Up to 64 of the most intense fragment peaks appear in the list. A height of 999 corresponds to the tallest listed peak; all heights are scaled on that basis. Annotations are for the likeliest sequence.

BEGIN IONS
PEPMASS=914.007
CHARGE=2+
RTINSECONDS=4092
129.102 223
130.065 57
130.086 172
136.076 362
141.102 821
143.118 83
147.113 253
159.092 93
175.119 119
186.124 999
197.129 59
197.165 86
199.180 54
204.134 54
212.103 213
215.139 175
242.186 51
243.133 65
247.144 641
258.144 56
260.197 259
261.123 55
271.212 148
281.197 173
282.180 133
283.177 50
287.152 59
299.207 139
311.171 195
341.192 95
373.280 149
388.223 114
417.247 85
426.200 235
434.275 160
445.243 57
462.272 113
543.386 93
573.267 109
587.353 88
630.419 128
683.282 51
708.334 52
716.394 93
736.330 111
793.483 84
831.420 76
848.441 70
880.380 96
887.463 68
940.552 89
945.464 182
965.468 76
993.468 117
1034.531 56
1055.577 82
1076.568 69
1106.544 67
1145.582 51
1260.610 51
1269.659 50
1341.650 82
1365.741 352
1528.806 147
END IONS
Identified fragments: 129.102 = y(1)-18 | 130.086 = y(1)-17 | 136.076 = Y immonium | 147.113 = y(1) | 186.124 = b(1) | 212.103 = int PN | 242.186 = y(2)-18 | 258.144 = int SGI | 260.197 = y(2) | 261.123 = int YP | 271.212 = a(2) | 281.197 = b(2)-18 | 282.180 = b(2)-17 | 299.207 = b(2) | 311.171 = int PNV | 373.280 = y(3) | 426.200 = int PNVD | 434.275 = a(3) | 445.243 = b(3)-17 | 462.272 = b(3) | 543.386 = y(5) | 573.267 = int PNVDF | 630.419 = y(6) | 736.330 = int PNVDFY | 793.483 = y(7) | 887.463 = b(7) | 940.552 = y(8) | 1034.531 = b(8) | 1055.577 = y(9) | 1341.650 = b(11) | 1365.741 = y(12) | 1528.806 = y(13)
First choice: [Carbamidomethyl]-KLYPNVDFYSGIILK (75%) / K[Carbamidomethyl]LYPNVDFYSGIILK (15%)
Same sequence; the site is what is uncertain.
Source protein: Citrate synthase (gltA, P0ABH7) | Position in protein: 357-371

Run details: Sample: Escherichia coli. Proteolysis was carried out with trypsin. Which instrument and fragmentation? Q Exactive and HCD.